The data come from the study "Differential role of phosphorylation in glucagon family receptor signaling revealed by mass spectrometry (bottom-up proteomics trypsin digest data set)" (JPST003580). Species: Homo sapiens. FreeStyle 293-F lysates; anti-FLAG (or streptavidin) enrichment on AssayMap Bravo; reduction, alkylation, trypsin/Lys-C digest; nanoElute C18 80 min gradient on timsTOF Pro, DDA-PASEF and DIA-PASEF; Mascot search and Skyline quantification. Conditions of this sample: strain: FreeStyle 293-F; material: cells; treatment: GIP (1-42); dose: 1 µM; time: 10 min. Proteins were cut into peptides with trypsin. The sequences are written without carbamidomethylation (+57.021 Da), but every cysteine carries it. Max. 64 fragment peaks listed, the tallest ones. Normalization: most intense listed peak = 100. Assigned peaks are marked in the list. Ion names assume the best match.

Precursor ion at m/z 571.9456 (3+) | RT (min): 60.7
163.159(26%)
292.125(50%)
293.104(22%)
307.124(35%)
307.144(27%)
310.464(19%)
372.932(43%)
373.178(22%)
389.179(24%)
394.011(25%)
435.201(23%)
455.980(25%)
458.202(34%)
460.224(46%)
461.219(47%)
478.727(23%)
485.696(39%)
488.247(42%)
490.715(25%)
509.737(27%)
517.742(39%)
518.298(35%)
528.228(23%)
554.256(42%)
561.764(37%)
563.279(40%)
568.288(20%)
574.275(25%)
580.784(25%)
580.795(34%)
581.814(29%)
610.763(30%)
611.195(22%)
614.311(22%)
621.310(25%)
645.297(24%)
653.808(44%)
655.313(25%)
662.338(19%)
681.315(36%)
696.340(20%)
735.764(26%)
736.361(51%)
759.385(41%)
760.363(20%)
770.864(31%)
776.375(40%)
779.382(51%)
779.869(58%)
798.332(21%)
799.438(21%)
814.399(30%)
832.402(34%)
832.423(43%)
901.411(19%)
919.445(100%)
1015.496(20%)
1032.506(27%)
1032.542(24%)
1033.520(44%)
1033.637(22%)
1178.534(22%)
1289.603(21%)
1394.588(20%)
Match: no confident match
Neutral mass: 1712.815 Da